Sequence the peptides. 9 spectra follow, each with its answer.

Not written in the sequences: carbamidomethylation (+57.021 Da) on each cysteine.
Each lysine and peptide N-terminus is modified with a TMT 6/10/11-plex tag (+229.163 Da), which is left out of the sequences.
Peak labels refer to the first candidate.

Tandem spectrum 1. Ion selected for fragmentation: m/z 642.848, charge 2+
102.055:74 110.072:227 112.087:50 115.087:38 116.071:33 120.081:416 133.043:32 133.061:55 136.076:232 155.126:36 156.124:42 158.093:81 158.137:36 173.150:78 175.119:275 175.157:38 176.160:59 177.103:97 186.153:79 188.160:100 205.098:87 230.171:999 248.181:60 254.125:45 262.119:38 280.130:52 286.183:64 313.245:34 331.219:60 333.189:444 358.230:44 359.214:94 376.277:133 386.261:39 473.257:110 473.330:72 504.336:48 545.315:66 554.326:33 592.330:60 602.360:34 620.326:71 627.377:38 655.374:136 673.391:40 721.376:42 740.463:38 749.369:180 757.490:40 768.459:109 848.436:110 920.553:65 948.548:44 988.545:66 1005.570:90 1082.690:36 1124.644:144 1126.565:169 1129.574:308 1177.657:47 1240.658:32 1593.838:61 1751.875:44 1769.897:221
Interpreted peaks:
y2 +GG: 133.061
y3 +F: 280.130
b1 +Q: 358.230
b6: 948.548
b7 +G: 1005.570
y3-H2O: 262.119
b3-NH3: 554.326
b4-NH3: 655.374
b5-NH3: 768.459
b7-NH3: 988.545
a6: 920.553
imm(R-NH3): 112.087
imm(F): 120.081
imm(Y): 136.076
intact tag: 230.171
Best match: QGRTLYGFGG
Confidence in the match: 0.90
Monoisotopic mass: 1283.6825 Da
Source protein: Histone H4 (H4C1, P62805)
Protein positions: 94-103

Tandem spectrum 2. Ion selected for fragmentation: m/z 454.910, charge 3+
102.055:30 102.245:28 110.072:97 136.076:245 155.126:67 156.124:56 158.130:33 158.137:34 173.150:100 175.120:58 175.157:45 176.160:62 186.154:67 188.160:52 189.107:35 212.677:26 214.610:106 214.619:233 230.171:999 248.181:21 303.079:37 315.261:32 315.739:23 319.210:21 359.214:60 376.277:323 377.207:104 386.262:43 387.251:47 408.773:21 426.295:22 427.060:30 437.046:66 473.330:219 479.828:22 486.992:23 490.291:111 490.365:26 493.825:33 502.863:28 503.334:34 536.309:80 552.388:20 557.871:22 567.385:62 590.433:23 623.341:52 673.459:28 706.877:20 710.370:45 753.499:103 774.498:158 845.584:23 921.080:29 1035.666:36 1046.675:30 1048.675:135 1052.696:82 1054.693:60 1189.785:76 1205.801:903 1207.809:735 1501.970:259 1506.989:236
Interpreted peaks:
y1 +K: 376.277
y2 +C: 536.309
y3 +S: 623.341
y4 +S: 710.370
b1 +M[Oxidation]: 377.207
b2 +L: 490.291
b2-CH4SO: 426.295
imm(Y): 136.076
intact tag: 230.171
Best match: M[Oxidation]LYSSCK
Confidence in the match: 0.90
Monoisotopic mass: 1361.7089 Da

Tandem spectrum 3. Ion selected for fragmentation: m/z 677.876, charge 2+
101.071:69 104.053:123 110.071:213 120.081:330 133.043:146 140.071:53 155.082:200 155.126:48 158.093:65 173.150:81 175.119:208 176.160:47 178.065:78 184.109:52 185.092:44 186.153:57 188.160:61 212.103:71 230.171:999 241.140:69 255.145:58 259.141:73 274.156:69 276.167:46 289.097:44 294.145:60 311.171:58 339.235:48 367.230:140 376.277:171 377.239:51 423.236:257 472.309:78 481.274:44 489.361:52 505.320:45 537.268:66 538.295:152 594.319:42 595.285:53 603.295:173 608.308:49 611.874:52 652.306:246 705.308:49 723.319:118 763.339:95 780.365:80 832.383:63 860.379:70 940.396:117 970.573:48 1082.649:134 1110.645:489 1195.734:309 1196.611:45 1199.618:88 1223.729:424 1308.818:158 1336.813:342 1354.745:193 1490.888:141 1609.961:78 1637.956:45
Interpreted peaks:
y1 +K: 376.277
y2 +E: 505.320
b1 +F: 377.239
b2 +C: 537.268
b3 +A: 608.308
precursor: 1354.745
imm(F): 120.081
imm(C(cam)): 133.043
intact tag: 230.171
Best match: FCALEEK
Confidence in the match: 0.90
Monoisotopic mass: 1353.7368 Da
Source protein: Kinesin-like protein KIF11 (KIF11, P52732)
Protein positions: 733-739

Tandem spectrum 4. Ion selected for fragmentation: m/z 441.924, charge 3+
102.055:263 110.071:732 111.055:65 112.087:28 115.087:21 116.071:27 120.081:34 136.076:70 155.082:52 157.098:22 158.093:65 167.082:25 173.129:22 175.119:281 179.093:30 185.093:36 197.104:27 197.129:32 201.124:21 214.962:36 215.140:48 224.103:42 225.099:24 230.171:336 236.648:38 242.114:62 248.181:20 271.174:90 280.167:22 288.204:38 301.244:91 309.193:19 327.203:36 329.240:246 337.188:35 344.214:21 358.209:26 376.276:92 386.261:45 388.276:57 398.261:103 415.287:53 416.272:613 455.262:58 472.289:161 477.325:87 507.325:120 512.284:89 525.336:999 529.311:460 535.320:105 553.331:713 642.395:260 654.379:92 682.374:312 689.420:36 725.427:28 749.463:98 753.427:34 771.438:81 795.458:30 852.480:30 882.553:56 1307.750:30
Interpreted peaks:
y1 +R: 175.119
y2 +L: 288.204
y4 +PS: 472.289
y4 2+: 236.648
y5 +G: 529.311
y6 +L: 642.395
y7 +E: 771.438
b1 +V: 329.240
b2 +S: 416.272
b3 +H: 553.331
b4 +E: 682.374
b5 +L: 795.458
b6 +G: 852.480
y1-NH3: 158.093
y2-NH3: 271.174
y3-NH3: 358.209
y4-NH3: 455.262
y5-NH3: 512.284
y7-H2O: 753.427
b2-H2O: 398.261
b3-H2O: 535.320
a1: 301.244
a2: 388.276
a3: 525.336
a4: 654.379
internal-GP: 155.082
internal-PS-CO: 157.098
internal-PS-H2O: 167.082
internal-SL-CO: 173.129
internal-PS: 185.093
internal-SH-CO: 197.104
internal-SL: 201.124
internal-GPS-H2O: 224.103
internal-SH: 225.099
internal-GPS: 242.114
imm(E): 102.055
imm(H): 110.071
imm(R-NH3): 112.087
intact tag: 230.171
Best match: VSHELGPSLR
Confidence in the match: 0.99
Monoisotopic mass: 1322.7509 Da
Source protein: ATP-dependent RNA helicase DHX30 (DHX30, Q7L2E3)
Protein positions: 503-512

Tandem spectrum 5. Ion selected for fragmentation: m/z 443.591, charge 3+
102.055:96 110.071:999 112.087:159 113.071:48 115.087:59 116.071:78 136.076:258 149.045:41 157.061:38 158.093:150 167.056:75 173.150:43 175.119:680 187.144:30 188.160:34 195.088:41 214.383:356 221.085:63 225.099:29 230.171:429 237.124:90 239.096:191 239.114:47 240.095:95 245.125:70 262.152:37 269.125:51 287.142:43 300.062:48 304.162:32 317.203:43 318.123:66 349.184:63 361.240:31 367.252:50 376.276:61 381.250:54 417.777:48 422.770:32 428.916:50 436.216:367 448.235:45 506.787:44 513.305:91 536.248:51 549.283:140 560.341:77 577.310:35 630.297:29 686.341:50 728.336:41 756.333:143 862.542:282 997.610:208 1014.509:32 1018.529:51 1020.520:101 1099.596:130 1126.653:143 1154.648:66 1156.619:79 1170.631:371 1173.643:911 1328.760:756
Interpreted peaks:
y1 +R: 175.119
y2 +E: 304.162
y6 2+: 506.787
b1 +S: 317.203
b3 2+ +SK: 381.250
b4 +T: 862.542
b5 2+ +Y: 513.305
b6 +E: 1154.648
y1-NH3: 158.093
b4-H2O 2+: 422.770
a6: 1126.653
precursor: 1328.760
imm(E): 102.055
imm(R-NH3): 112.087
imm(Y): 136.076
intact tag: 230.171
Best match: SSKTYER
Confidence in the match: 0.98
Monoisotopic mass: 1327.7502 Da
Source protein: Fibronectin type-III domain-containing protein 3A (FNDC3A, Q9Y2H6)
Protein positions: 179-185

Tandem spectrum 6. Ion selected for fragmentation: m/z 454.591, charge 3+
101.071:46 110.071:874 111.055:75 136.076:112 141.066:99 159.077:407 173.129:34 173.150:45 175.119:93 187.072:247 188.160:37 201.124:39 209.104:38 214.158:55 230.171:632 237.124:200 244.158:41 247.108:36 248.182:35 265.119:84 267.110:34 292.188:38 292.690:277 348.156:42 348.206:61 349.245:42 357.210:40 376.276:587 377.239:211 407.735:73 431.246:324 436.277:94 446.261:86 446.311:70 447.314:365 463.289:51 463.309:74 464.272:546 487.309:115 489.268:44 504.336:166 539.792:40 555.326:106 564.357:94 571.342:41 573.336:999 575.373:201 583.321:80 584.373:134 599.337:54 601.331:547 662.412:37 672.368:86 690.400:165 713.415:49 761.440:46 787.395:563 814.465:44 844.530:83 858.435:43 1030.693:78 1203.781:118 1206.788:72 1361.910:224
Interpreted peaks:
y1 +K: 376.276
y2 +Q: 504.336
y3 +A: 575.373
y4 +D: 690.400
y5 +A: 761.440
b1 +F: 377.239
b2 +S: 464.272
b3 +H: 601.331
b4 +A: 672.368
b5 +D: 787.395
b6 +A: 858.435
y2-NH3: 487.309
y2-NH3 2+: 244.158
b2-H2O: 446.261
b3-H2O: 583.321
a1: 349.245
a2: 436.277
a3: 573.336
internal-AD-CO: 159.077
internal-AD: 187.072
internal-HA: 209.104
imm(Q): 101.071
imm(H): 110.071
intact tag: 230.171
Best match: FSHADAQK
Confidence in the match: 0.99
Monoisotopic mass: 1360.7505 Da
Source protein: Zinc finger protein 638 (ZNF638, Q14966)
Protein positions: 396-403

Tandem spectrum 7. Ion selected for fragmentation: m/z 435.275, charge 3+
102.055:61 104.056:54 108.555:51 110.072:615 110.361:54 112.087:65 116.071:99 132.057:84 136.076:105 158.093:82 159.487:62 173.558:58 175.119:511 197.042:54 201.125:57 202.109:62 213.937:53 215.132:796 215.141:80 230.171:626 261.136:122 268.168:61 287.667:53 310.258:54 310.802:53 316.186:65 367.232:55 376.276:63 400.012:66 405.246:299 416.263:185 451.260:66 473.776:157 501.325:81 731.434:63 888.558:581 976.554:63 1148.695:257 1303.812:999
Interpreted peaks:
y1 +R: 175.119
b2 +SV: 416.263
b4 +KD: 888.558
b5 2+ +L: 501.325
y1-NH3: 158.093
precursor: 1303.812
imm(R-NH3): 112.087
intact tag: 230.171
Best match: SVKDLQR
Confidence in the match: 0.95
Monoisotopic mass: 1302.8025 Da

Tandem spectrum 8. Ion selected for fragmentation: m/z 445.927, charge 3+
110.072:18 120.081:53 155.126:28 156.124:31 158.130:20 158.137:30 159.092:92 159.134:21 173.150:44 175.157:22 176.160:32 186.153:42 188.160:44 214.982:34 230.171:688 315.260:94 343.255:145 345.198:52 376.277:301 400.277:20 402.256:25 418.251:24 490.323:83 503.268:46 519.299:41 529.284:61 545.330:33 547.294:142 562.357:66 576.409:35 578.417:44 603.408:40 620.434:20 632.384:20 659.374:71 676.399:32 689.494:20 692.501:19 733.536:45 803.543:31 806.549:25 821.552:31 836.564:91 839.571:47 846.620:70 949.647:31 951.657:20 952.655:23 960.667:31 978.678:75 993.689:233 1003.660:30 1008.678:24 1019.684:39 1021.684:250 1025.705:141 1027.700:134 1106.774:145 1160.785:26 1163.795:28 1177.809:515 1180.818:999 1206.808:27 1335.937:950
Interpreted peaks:
y1 +K: 376.277
y2 +W: 562.357
y3 +N: 676.399
b1 +D: 345.198
b3 +TT: 547.294
y2-NH3: 545.330
y3-NH3: 659.374
b3-H2O: 529.284
a2: 418.251
a3: 519.299
imm(W): 159.092
intact tag: 230.171
Best match: DTTLNWK
Confidence in the match: 0.90
Monoisotopic mass: 1334.7600 Da
Source protein: Thymidylate kinase (DTYMK, P23919)
Protein positions: 170-176

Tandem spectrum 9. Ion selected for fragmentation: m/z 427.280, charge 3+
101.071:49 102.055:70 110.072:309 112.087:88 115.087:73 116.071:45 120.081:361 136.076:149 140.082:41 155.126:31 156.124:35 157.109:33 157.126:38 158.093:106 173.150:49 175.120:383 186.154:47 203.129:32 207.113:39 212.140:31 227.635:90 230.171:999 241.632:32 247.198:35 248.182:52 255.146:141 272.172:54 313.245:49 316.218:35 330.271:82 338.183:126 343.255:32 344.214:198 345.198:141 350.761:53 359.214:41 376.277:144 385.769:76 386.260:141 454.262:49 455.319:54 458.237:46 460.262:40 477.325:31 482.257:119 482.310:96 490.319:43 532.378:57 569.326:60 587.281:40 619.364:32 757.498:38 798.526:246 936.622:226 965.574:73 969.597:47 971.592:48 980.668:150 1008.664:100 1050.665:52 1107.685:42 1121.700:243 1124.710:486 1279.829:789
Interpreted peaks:
y1 +R: 175.120
y2 +P: 272.172
y4 +PL: 482.310
y6 +PK: 936.622
b1 +N: 344.214
b3 +PK: 798.526
b5 +PL: 1008.664
y1-H2O: 157.109
y1-NH3: 158.093
y2-NH3: 255.146
a1: 316.218
a5: 980.668
precursor: 1279.829
imm(R-NH3): 112.087
intact tag: 230.171
Best match: NPKPLPR
Confidence in the match: 0.85
Monoisotopic mass: 1278.8178 Da
Source protein: Son of sevenless homolog 1 (SOS1, Q07889)
Protein positions: 1020-1026

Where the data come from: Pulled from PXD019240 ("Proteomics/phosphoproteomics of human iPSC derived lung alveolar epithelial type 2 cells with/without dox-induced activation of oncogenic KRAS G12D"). Species sampled: Homo sapiens. The proteins were cleaved with trypsin. MS instrument: Q Exactive HF-X. These are deconvoluted peaks, so an ion of higher charge, the precursor included, can appear at its 1+ m/z.